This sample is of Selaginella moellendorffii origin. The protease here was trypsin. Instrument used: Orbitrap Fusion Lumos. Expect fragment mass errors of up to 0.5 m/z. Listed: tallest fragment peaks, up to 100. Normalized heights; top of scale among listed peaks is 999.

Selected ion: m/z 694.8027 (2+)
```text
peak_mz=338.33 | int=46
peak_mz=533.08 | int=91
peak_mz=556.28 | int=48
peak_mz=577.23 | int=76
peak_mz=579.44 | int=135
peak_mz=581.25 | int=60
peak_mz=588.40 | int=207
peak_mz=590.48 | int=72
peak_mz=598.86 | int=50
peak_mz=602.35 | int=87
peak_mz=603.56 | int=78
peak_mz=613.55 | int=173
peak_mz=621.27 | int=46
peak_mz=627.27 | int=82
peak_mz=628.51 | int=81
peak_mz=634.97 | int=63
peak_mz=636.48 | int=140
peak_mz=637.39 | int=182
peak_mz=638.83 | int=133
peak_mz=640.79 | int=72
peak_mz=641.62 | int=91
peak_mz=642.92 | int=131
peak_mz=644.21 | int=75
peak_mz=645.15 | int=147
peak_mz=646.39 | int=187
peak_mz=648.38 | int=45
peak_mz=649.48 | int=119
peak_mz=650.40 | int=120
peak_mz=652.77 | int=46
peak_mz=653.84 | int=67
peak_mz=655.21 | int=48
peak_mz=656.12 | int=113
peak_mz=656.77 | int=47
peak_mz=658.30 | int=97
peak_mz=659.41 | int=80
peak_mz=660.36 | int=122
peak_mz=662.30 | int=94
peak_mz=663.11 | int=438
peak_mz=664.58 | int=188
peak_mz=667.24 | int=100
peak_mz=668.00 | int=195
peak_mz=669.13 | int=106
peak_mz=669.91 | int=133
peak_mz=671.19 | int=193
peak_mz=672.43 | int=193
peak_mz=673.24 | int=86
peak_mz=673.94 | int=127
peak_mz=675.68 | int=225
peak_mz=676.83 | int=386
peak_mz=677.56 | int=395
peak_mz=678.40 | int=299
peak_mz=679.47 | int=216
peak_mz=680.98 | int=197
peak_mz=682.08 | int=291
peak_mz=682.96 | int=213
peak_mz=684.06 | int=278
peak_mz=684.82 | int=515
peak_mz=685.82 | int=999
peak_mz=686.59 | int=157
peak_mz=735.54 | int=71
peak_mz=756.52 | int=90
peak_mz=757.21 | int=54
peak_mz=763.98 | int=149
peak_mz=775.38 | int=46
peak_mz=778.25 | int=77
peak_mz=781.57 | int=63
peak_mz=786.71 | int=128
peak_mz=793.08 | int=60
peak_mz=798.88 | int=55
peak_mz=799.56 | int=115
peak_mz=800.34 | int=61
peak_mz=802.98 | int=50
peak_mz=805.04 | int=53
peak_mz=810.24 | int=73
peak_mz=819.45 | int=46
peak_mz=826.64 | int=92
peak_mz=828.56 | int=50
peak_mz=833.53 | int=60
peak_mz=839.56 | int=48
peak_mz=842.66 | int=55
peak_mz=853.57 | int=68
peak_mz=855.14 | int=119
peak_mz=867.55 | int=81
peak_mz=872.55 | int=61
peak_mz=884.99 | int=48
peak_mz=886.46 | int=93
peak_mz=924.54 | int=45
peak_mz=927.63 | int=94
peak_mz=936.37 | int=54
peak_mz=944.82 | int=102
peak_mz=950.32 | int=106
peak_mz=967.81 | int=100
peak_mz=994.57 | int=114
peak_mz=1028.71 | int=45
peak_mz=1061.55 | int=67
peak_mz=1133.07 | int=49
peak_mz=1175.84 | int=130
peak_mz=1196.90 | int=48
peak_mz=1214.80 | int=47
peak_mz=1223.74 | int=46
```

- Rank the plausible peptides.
  1. NVM(+15.99)TQM(+15.99)ADAGYR (99%)

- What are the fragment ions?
  338.33 [y2+]; 581.25 [y5+]; 588.40 [y10++]; 685.82 [precursor-H2O++]; 994.57 [b9+]

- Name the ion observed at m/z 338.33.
  That peak, m/z 338.33, is y2+: the last 2 residues (YR), charge 1+.

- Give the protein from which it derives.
  AB hydrolase-1 domain-containing protein (SELMODRAFT_235851, D8T2A8), residues 98 to 109.

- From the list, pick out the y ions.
  y2, y5 and y10.

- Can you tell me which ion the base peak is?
  The ion precursor-H2O++ gives the peak at m/z 685.82; it corresponds to the whole peptide after loss of water.